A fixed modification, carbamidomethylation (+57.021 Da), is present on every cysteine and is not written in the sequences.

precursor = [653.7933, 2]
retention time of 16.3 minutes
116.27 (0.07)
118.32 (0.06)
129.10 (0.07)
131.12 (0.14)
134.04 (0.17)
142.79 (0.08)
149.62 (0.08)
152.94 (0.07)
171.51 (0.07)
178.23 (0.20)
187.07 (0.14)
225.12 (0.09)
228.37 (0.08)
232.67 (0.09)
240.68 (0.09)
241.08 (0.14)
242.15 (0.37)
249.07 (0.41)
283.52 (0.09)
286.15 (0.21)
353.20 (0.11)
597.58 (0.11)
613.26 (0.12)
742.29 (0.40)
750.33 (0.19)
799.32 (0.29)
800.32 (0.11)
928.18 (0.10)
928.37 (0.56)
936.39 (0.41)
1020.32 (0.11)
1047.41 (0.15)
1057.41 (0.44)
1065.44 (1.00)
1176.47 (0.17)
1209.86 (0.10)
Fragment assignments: y7 (936.39), y8 +E (1065.44), b2 +QL (242.15), y1-H2O (129.10), y8-H2O (1047.41), b2-NH3 (225.12)
Interpretation: QLECFHSEEK
ID confidence: 0.60
Other contenders: none

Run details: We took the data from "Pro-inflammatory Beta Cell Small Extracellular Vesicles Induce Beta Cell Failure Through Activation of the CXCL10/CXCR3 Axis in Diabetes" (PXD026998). Biological source: Mus musculus. enzyme=trypsin. Spectra were acquired by HCD fragmentation; the instrument was Orbitrap Fusion Lumos.